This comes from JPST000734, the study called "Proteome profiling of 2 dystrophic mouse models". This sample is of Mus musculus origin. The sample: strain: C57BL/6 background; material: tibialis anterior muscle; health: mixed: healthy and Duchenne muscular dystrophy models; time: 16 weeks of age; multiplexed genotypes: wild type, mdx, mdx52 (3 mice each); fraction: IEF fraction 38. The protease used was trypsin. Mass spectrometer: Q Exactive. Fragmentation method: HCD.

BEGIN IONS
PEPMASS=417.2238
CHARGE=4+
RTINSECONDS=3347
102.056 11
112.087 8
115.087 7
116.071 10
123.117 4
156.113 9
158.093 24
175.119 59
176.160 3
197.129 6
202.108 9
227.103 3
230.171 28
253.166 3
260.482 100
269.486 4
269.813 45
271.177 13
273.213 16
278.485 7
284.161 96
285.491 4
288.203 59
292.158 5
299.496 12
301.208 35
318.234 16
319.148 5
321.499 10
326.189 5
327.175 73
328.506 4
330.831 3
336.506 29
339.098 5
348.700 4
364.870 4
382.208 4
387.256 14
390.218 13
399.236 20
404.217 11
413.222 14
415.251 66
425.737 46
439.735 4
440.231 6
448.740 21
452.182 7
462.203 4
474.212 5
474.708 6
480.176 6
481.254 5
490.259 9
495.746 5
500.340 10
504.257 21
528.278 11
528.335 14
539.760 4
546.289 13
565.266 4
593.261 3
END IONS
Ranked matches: {"(tmt)-ANLLQAEIEELR, carrying a calcium ion in place of two protons (+37.947 Da) at an undetermined site": "strong"}
Annotation: immonium E 102.056, immonium R-NH3 112.087, y1-NH3+ 158.093, y1+ 175.119, tag ion 230.171, y2-NH3+ 271.177, a1+ 273.213, y2+ 288.203, b1+ 301.208, a2+ 387.256, y3-H2O+ 399.236, b2+ 415.251, int(LQAE(ca)) 480.176, a3+ 500.340, y4-H2O+ 528.278, b3+ 528.335, y4+ 546.289